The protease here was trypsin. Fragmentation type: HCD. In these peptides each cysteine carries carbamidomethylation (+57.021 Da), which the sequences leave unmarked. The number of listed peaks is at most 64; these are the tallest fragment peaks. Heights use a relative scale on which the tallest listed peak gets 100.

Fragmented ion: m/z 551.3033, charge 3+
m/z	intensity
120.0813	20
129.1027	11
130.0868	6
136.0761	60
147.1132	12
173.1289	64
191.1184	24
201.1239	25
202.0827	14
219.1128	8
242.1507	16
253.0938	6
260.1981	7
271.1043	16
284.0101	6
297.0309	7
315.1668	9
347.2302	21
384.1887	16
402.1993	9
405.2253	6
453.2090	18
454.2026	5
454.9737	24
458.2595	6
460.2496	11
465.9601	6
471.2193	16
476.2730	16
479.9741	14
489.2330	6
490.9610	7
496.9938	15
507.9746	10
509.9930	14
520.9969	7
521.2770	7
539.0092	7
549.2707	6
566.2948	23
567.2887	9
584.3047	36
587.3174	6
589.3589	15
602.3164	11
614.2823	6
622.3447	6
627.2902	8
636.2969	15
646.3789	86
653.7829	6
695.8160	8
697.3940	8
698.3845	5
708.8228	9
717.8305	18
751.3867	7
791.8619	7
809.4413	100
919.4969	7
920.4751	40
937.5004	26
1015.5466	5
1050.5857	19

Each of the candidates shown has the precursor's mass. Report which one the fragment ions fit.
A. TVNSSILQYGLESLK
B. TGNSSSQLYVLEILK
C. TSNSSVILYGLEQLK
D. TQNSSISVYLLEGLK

Candidate A. Ion types: b and y; matched: 15 for A, 2 for B, 2 for C and 2 for D.

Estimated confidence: 99%
Fragment ions:
| m/z | ion |
|---|---|
| 129.1027 | y1-H2O |
| 130.0868 | y1-NH3 |
| 136.0761 | immonium Y |
| 147.1132 | y1 |
| 173.1289 | a2 |
| 201.1239 | b2 |
| 202.0827 | internal NS |
| 242.1507 | internal LQ |
| 260.1981 | y2 |
| 315.1668 | b3 |
| 347.2302 | y3 |
| 384.1887 | b4-H2O |
| 402.1993 | b4 |
| 405.2253 | y7 2+ |
| 458.2595 | y4-H2O |
| 460.2496 | y8-H2O 2+ |
| 471.2193 | b5-H2O |
| 476.2730 | y4 |
| 489.2330 | b5 |
| 584.3047 | b6-H2O |
| 589.3589 | y5 |
| 602.3164 | b6 |
| 646.3789 | y6 |
| 697.3940 | b7-H2O |
| 809.4413 | y7 |
| 919.4969 | y8-H2O |
| 920.4751 | y8-NH3 |
| 937.5004 | y8 |
| 1050.5857 | y9 |